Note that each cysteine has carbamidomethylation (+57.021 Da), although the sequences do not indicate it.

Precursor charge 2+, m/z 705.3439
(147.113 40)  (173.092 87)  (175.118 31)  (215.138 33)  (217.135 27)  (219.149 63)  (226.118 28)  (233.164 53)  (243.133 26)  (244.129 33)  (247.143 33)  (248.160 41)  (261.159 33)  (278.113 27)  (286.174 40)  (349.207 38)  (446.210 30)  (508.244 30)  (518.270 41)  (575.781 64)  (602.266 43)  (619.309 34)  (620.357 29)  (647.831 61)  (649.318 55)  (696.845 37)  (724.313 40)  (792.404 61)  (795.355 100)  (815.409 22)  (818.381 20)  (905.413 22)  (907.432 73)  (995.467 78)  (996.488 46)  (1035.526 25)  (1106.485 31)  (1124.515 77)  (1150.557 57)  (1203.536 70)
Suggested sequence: TAIESIASEMETK
Est. probability: 0.99
Elemental formula: C58H100N14O24S
Calculated mass: 1408.6756 Da
Mass error: -1.6 ppm
Share of listed intensity explained: 34%
Bond coverage: 8 of 12
Observed mass: 1408.673 Da
Ions assigned:
147.113 → y1
173.092 → b2
248.160 → y2
286.174 → b3
446.210 → y8-NH3^2
508.244 → y4
619.309 → y11^2
724.313 → y6
795.355 → y7
995.467 → y9
1124.515 → y10

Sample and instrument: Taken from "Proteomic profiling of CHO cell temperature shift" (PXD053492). Species: Cricetulus griseus. Experimental condition: strain: CHO-K1 (monoclonal antibody producing); material: cells; medium: SFM-II; treatment: 37 °C (no shift). The proteins had been digested by trypsin. Note that the data were acquired on Orbitrap Eclipse with HCD fragmentation.